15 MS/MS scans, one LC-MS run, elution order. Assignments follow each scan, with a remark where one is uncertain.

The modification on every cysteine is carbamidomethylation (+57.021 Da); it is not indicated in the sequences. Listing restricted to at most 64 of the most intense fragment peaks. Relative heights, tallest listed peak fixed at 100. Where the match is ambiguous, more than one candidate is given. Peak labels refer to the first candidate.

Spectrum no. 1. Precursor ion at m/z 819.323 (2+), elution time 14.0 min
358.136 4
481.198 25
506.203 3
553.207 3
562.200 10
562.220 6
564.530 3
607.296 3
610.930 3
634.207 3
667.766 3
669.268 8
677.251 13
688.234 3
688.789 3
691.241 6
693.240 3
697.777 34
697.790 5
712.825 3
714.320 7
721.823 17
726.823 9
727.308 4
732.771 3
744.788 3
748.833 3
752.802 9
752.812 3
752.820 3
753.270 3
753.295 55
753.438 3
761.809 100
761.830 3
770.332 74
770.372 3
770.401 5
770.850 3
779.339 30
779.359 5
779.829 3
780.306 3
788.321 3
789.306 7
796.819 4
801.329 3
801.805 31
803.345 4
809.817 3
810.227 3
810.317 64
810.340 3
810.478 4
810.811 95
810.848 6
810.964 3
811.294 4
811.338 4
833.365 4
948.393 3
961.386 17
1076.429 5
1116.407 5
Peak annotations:
  562.200 y4
  691.241 y5
  961.386 y7
  481.198 y7 2+
  669.268 y11 2+
  697.777 y12 2+
  761.809 y13 2+
  358.136 b4
  562.220 b6
  677.251 b7
  1076.429 b10
  1116.407 y9-NH3
  752.802 y13-H2O 2+
  753.295 y13-NH3 2+
  770.332 p-H3PO4 2+
  810.317 p-H2O 2+
  810.811 p-NH3 2+
Best candidate: DQGGFGDRNEY[Phospho]GSR
Match confidence: 95%
Modified residues: phosphorylation on Y11
Formula: C63H93N22O28P

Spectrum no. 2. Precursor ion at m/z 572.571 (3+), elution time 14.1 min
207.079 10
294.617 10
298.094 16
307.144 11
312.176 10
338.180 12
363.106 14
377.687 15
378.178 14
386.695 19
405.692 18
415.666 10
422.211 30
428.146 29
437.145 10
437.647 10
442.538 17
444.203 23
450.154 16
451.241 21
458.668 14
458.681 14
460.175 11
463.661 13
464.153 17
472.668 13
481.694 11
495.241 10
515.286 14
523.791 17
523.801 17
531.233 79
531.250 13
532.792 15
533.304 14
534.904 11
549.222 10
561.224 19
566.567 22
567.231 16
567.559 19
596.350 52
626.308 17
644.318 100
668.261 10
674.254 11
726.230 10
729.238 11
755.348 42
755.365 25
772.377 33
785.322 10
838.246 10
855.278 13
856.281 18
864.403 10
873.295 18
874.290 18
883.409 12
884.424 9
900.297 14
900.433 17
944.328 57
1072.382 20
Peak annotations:
  307.144 y2
  444.203 y3
  531.233 y4
  644.318 y5
  772.377 y6
  386.695 y6 2+
  422.211 y7 2+
  900.433 y8
  442.538 y12 3+
  729.238 b5
  873.295 b7
  437.145 b7 2+
  944.328 b8
  472.668 b8 2+
  1072.382 b9
  626.308 y5-H2O
  755.348 y6-NH3
  377.687 y6-H2O 2+
  378.178 y6-NH3 2+
  883.409 y8-NH3
  855.278 b7-H2O
  428.146 b7-H2O 2+
  463.661 b8-H2O 2+
  464.153 b8-NH3 2+
  363.106 a2
  566.567 p-H2O 3+
  298.094 internal HC
  338.180 internal LSH
  437.647 b7 2+ 13C
Best candidate: FY[Phospho]HSNSGAQLSHCK
Match confidence: 90%
Not ruled out: FYHS[Phospho]NSGAQLSHCK - 5%
Localization is not certain.
Modified residues: phosphorylation on Y2
Formula: C70H103N22O25PS

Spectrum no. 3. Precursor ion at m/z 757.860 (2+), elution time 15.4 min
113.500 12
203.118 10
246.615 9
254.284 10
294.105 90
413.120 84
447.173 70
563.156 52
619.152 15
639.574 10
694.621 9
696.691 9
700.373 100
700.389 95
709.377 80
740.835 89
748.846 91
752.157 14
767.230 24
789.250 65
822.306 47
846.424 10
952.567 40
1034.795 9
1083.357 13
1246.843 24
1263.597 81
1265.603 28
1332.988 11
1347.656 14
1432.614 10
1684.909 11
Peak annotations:
  952.567 y8
  1263.597 y11
  563.156 b5
  789.250 b7
  748.846 p-H2O 2+
Best candidate: NHGSS[Phospho]PEQVVRPK
Match confidence: 70%
Not ruled out: NHGS[Phospho]SPEQVVRPK - 15%
Localization is not certain.

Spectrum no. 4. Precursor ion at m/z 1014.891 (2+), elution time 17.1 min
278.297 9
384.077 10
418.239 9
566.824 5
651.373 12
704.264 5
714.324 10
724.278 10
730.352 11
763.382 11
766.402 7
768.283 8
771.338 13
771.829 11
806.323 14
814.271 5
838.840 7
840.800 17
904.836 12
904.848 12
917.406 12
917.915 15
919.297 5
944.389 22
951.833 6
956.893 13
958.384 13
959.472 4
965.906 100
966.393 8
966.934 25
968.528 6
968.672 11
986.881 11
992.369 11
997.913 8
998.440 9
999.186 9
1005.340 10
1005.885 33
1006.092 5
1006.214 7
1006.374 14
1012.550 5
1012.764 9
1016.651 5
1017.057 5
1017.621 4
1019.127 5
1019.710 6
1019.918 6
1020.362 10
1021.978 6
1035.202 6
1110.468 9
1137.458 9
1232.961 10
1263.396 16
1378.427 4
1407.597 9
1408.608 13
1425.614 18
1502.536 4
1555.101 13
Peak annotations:
  651.373 y6
  766.402 y7
  1110.468 y9
  1425.614 y12
  919.297 b8
  1263.396 b10
  1378.427 b11
  1407.597 y12-H2O
  1408.608 y12-NH3
  904.836 b15-NH3 2+
  965.906 p-H3PO4 2+
  1005.885 p-H2O 2+
  1006.374 p-NH3 2+
Best candidate: GY[Phospho]TSDSEVY[Phospho]TDHGRPGK
Match confidence: 35%
Not ruled out: GYTS[Phospho]DSEVY[Phospho]TDHGRPGK - 25%; GYT[Phospho]SDSEVY[Phospho]TDHGRPGK - 20%
Localization is not certain.

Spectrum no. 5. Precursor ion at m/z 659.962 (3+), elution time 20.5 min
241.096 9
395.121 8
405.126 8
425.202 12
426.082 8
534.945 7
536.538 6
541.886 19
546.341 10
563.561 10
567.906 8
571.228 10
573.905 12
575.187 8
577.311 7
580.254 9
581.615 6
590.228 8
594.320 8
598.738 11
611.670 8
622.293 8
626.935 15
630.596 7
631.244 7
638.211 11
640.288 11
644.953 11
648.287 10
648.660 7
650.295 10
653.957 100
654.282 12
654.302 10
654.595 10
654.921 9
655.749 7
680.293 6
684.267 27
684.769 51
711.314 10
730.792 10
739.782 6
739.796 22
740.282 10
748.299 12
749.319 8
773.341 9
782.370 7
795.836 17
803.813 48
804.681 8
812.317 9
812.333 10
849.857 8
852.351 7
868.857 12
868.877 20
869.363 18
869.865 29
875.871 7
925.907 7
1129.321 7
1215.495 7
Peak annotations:
  425.202 y3
  655.749 y9 2+
  684.267 y10 2+
  748.299 y11 2+
  812.333 y12 2+
  541.886 y12 3+
  868.877 y13 2+
  739.782 y11-NH3 2+
  803.813 y12-NH3 2+
  594.320 b5-NH3
  711.314 b11-H2O 2+
  849.857 b13-H2O 2+
  653.957 p-H2O 3+
  654.282 p-NH3 3+
  740.282 y11-NH3 2+ 13C
Best candidate: QLIQQGDY[Phospho]RQENYDK
Match confidence: 80%
Not ruled out: QLIQQGDYRQENY[Phospho]DK - 10%
Localization is not certain.

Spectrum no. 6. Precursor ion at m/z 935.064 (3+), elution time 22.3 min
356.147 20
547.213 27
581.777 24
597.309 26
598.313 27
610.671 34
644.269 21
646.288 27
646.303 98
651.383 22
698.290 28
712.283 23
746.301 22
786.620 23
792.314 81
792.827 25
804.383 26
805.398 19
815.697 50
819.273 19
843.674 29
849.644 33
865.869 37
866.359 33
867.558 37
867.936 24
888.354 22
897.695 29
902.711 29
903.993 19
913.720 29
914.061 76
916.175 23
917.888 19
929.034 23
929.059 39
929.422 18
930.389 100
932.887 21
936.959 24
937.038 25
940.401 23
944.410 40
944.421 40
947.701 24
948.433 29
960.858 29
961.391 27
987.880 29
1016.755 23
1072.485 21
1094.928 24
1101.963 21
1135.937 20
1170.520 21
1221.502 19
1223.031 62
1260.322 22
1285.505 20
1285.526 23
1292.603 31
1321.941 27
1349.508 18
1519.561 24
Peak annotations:
  944.410 y7
  865.869 b15 2+
  930.389 b16 2+
  1285.526 b21 2+
  792.827 b14-NH3 2+
  929.059 p-H2O 3+
Best candidate: LPQQDHTTTTDSEM[Oxidation]EEPY[Phospho]LQESK
Match confidence: 55%

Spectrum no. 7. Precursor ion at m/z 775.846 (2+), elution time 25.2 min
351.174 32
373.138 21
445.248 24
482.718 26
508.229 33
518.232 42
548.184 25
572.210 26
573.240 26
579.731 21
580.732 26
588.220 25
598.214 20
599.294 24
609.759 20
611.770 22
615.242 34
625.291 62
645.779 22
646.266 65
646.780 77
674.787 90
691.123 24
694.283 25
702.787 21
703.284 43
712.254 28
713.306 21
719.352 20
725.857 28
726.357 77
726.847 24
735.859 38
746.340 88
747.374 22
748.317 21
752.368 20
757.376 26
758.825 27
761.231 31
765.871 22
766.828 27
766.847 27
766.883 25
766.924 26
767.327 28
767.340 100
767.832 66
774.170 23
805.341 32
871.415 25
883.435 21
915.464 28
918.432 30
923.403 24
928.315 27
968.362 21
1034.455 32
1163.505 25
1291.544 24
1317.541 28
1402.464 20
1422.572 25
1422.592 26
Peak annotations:
  805.341 y6
  918.432 y7
  1291.544 y10
  646.266 y10 2+
  1422.592 y11
  518.232 b4
  746.340 b6
  1317.541 b10
  702.787 b11 2+
  508.229 y8-H2O 2+
  573.240 y9-NH3 2+
  703.284 y11-NH3 2+
  615.242 b5-H2O
  694.283 b11-NH3 2+
  726.847 p-H3PO4 2+
  766.847 p-H2O 2+
  767.327 p-NH3 2+
  572.210 internal IY[Phospho]TN
Best candidate: KMEEDIY[Phospho]TNLSK
Match confidence: 98%
Modified residues: phosphorylation on Y7
Formula: C63H104N15O26PS

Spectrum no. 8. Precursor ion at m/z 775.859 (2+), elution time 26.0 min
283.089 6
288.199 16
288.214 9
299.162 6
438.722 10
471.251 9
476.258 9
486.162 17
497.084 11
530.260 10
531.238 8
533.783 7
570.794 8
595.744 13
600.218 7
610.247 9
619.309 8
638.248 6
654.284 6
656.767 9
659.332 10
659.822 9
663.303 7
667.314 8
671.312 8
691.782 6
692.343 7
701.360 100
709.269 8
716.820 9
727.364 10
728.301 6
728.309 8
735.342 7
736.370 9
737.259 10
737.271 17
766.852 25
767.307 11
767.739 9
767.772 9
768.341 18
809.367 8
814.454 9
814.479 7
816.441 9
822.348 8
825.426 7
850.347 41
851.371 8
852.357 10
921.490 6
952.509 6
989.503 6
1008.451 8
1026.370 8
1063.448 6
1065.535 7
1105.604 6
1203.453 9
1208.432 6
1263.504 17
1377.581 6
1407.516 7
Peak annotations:
  288.199 y2
  701.360 y6
  814.454 y7
  476.258 y8 2+
  1065.535 y9
  486.162 b3
  600.218 b4
  737.271 b5
  850.347 b6
  1263.504 b10
  709.269 a5
  766.852 p-H2O 2+
Best candidate: Y[Phospho]IENHIPSNDLR
Match confidence: 90%
Modified residues: phosphorylation on Y1
Formula: C64H100N19O24P

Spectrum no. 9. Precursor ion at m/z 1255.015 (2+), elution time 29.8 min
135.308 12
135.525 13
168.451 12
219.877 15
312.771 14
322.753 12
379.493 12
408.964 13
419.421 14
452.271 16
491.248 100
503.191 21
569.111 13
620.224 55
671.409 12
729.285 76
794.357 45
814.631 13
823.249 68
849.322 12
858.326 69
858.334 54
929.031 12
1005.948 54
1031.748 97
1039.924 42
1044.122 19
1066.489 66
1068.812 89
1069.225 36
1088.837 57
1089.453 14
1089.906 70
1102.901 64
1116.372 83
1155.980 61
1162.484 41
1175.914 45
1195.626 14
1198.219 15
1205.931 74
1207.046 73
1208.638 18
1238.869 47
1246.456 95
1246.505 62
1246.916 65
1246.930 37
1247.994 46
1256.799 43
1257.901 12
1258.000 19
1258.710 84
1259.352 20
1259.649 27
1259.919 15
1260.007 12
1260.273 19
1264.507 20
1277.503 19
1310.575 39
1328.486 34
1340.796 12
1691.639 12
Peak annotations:
  620.224 y4
  1066.489 y8
  1310.575 y10
  503.191 b4
  729.285 b6
  858.326 b7
  1328.486 b11
  1246.505 p-NH3 2+
Best candidate: NCEVPEEPEDEDLVHPTY[Phospho]EK
Match confidence: 90%
Modified residues: phosphorylation on Y18
Formula: C103H154N25O44PS

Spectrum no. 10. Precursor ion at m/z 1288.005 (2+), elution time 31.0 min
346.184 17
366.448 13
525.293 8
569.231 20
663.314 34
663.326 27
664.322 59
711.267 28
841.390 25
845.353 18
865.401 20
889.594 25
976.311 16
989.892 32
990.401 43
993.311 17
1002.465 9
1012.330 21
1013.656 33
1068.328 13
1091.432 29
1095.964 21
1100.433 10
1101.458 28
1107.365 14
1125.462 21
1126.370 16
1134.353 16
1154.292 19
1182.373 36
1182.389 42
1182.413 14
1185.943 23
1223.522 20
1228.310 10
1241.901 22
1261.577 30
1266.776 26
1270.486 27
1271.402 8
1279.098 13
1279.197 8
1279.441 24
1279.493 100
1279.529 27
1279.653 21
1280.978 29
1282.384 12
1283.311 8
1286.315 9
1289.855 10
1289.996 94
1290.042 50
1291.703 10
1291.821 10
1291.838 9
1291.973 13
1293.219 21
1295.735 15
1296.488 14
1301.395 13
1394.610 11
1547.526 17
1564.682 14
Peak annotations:
  346.184 y4
  663.326 y7
  1564.682 y19
  989.892 y22 2+
  1185.943 y26 2+
  711.267 b7
  1068.328 b10
  1182.389 b12
  1279.441 b13
  1279.529 y15-NH3
  1091.432 y24-NH3 2+
  993.311 b9-H2O
  1107.365 b11-H2O
  1547.526 b17-NH3
  1279.493 p-NH3 2+
  990.401 y22 2+ 13C
Best candidate: GFGDGYNGY[Phospho]GGGPGGGNFGGSPGYGGGR
Match confidence: 80%

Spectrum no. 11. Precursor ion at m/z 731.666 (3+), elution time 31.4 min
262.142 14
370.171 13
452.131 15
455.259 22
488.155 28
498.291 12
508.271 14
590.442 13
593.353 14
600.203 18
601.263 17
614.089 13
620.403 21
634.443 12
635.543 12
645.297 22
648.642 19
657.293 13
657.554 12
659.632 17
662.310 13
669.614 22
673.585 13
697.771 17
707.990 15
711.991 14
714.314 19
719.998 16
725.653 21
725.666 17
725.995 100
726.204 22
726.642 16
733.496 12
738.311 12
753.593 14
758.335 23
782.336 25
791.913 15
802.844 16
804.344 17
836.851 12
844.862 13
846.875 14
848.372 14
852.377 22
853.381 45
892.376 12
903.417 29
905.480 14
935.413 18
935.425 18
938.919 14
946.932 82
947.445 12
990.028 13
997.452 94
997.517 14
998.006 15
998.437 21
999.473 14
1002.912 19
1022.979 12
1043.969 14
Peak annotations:
  601.263 y9 2+
  782.336 y12 2+
  846.875 y13 2+
  903.417 y14 2+
  946.932 y15 2+
  997.452 y16 2+
  707.990 y17 3+
  804.344 b13 2+
  370.171 b4-H2O
  725.666 p-H2O 3+
  725.995 p-NH3 3+
Best candidate: AQTSLESQFTDRY[Phospho]PDNLK
Match confidence: 90%
Modified residues: phosphorylation on Y13
Formula: C91H142N25O36P

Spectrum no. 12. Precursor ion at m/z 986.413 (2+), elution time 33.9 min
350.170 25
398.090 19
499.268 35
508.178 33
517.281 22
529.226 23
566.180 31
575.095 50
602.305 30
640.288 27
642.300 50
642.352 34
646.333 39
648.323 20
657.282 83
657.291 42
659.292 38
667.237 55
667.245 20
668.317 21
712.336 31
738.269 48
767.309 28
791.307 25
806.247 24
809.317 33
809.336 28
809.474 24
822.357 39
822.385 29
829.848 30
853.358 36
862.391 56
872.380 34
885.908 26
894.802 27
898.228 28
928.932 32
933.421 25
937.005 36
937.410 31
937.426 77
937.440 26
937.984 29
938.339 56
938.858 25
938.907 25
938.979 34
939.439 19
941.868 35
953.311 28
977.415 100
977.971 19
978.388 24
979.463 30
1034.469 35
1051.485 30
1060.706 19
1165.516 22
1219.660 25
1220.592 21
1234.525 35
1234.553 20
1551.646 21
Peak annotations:
  517.281 y4
  862.391 y7
  933.421 y8
  1034.469 y9
  1234.553 y11
  398.090 b3
  566.180 b5
  667.237 b6
  738.269 b7
  809.317 b8
  938.339 b9
  499.268 y4-H2O
  822.385 y16-H3PO4 2+
  640.288 b7-H3PO4
  791.307 b8-H2O
  937.426 p-H3PO4 2+
  977.415 p-H2O 2+
Best candidate: TES[Phospho]PATAAETASEELDNR
Match confidence: 75%
Not ruled out: TESPAT[Phospho]AAETASEELDNR - 10%; T[Phospho]ESPATAAETASEELDNR - 10%
Localization is not certain.

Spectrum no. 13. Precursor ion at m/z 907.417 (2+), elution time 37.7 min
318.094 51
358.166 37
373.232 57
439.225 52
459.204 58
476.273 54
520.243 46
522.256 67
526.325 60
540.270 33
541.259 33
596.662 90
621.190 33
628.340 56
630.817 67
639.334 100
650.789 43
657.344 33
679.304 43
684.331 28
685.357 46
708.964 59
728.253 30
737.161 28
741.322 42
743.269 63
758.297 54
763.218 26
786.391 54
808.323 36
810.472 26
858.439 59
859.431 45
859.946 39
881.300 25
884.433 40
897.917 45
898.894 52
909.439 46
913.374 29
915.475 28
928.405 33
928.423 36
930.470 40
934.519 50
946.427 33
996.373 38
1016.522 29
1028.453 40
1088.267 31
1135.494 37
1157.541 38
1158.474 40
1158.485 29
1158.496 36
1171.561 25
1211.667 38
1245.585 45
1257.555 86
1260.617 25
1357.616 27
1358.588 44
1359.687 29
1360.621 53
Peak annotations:
  741.322 y6
  1028.453 y8
  1357.616 y11
  679.304 y11 2+
  358.166 b3
  657.344 b6
  786.391 b7
  930.470 y8-H3PO4
  439.225 b4-H2O
  540.270 b5-H2O
  639.334 b6-H2O
  858.439 p-H3PO4 2+
  898.894 p-NH3 2+
Best candidate: EEVVTVETWQEGS[Phospho]LK
Match confidence: 90%
Modified residues: phosphorylation on S13
Formula: C76H121N18O31P

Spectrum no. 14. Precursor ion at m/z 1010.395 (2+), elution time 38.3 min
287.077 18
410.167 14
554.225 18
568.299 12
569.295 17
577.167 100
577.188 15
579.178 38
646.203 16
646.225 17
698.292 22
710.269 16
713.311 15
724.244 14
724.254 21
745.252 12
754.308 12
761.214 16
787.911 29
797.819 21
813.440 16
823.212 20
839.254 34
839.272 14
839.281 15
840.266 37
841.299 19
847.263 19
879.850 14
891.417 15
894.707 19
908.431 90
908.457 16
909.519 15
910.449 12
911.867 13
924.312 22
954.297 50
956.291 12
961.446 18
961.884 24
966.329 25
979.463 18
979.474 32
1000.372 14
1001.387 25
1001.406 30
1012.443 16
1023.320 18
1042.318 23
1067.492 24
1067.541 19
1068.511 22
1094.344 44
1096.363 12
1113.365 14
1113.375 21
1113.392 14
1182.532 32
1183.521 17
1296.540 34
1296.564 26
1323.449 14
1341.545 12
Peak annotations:
  568.299 y4
  908.431 y7
  979.463 y8
  1296.564 y11
  577.167 b4
  724.244 b5
  839.272 b6
  954.297 b7
  1323.449 b11
  891.417 y7-NH3
  961.446 y8-H2O
  713.311 y12-H2O 2+
  1023.320 b8-H2O
  1094.344 b9-H2O
  1001.387 p-H2O 2+
Best candidate: FDY[Phospho]AFDDSAPNEMVYR
Match confidence: 99%
Modified residues: phosphorylation on Y3
Formula: C87H119N20O32PS

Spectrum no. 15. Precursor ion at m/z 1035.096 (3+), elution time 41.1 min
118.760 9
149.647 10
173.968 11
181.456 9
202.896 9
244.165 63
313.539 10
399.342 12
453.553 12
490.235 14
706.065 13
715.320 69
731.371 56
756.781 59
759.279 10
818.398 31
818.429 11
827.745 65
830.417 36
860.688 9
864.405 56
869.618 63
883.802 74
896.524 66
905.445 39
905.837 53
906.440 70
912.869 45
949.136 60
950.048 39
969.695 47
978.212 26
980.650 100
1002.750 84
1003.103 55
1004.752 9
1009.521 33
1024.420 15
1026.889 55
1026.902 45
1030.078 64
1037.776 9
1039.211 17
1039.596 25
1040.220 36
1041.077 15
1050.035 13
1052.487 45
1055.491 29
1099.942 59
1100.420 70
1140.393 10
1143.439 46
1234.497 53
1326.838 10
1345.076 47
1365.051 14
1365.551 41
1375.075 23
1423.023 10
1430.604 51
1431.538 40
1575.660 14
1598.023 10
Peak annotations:
  244.165 y2
  490.235 y4
  731.371 y6
  818.398 y7
  905.445 y8
  1052.487 y9
  1099.942 b18 2+
  1143.439 b19 2+
  1365.051 b23 2+
  912.869 b16-H3PO4 2+
  1234.497 b21-H2O 2+
  1365.551 b23 2+ 13C
Best candidate: LEDS[Phospho]EVRS[Phospho]VASNQSEMEFSSLQDMPK
Match confidence: 25%
Not ruled out: LEDS[Phospho]EVRSVAS[Phospho]NQSEMEFSSLQDMPK - 20%; LEDSEVRS[Phospho]VAS[Phospho]NQSEMEFSSLQDMPK - 15%; LEDSEVRS[Phospho]VASNQS[Phospho]EMEFSSLQDMPK - 10%
Localization is not certain.

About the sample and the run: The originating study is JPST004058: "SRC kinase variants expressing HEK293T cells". The biological material was derived from Homo sapiens. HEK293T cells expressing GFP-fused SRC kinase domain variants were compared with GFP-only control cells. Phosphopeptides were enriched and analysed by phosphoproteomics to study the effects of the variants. Sample details: strain: HEK293T; material: cell lysate; extract: TiO2 phosphopeptide enrichment. The enzyme used for digestion was trypsin.